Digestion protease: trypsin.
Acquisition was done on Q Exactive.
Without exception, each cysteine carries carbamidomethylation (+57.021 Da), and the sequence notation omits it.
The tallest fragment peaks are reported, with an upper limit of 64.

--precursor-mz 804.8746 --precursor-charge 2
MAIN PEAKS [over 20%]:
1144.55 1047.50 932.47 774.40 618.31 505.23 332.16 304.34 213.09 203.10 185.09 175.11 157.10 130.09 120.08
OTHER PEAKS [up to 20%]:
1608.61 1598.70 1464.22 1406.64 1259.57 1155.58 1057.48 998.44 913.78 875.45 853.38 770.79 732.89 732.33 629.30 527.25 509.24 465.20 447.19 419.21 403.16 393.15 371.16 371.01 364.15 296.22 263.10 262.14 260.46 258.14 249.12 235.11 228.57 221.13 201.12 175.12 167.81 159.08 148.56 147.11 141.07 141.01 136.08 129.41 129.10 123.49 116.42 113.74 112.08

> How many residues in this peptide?
Length: 15 residues.

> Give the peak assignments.
147.11 y1+ | 262.14 y2+ | 505.23 y4+ | 618.31 y5+ | 774.40 y7+ | 875.45 y8+ | 932.47 y9+ | 1047.50 y10+ | 1144.55 y11+ | 1259.57 y12+ | 1406.64 y13+ | 203.10 b2+ | 465.20 b4+ | 129.10 y1-H2O+ | 130.09 y1-NH3+ | 185.09 b2-H2O+ | 332.16 b3-H2O+ | 447.19 b4-H2O+ | 175.11 a2+ | 141.07 int GT-H2O | 157.10 int GV | 159.08 int GT | 213.09 int DP | 221.13 int TF-CO | 235.11 int FD-CO | 249.12 int TF | 258.14 int TGV | 263.10 int FD | 364.15 int TFD | 371.16 int PDGT | 527.25 int PDGTGV | 120.08 imm(F)

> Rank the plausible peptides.
TTFDPDGTGVINEDK (0.99)

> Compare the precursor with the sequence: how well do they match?
Theoretical m/z 804.8730; mass error +2.0 ppm.

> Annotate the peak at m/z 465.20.
m/z 465.20, ion b4+, the first 4 residues (TTFD), charge 1+.